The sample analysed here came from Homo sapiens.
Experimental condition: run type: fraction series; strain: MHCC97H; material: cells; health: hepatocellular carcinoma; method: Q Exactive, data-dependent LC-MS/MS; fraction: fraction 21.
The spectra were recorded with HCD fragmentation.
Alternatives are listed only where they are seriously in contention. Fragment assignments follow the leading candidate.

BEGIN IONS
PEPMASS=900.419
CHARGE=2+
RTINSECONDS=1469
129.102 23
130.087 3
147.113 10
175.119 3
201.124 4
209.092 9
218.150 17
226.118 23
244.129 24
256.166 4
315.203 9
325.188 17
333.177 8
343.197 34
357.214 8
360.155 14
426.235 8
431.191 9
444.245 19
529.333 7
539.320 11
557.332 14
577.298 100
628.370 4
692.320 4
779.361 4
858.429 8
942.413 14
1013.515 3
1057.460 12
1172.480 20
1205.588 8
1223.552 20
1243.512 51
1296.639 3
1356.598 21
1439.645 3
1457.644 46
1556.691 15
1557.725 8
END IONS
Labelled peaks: 147.113 is y1 +K | 218.150 is y2 +A | 333.177 is y3 +D | 577.298 is y5 +PF | 692.320 is y6 +D | 779.361 is y7 +S | 942.413 is y8 +Y | 1057.460 is y9 +D | 1172.480 is y10 +D | 1243.512 is y11 +A | 1356.598 is y12 +I | 1457.644 is y13 +T | 1556.691 is y14 +V | 244.129 is b2 +DK | 343.197 is b3 +V | 444.245 is b4 +T | 557.332 is b5 +I | 628.370 is b6 +A | 858.429 is b8 +DD | 1223.552 is b11 +YSD | 129.102 is y1-H2O | 130.087 is y1-NH3 | 201.124 is y2-NH3 | 1439.645 is y13-H2O | 226.118 is b2-H2O | 325.188 is b3-H2O | 426.235 is b4-H2O | 539.320 is b5-H2O | 315.203 is a3 | 529.333 is a5 | 360.155 is internal-DPF | 431.191 is internal-PFDA
Peptide: DKVTIADDYSDPFDAK
Estimated confidence: 0.99
Molecular formula: C79H118N18O30
Intensity explained: 92%
Bonds covered: 13 of 15
Protein: SH2 domain-containing adapter protein B (SHB, Q15464)
Protein positions: 238-253
Organism: Homo sapiens
Residues whose order the peaks leave open: D1-K2, P12-F13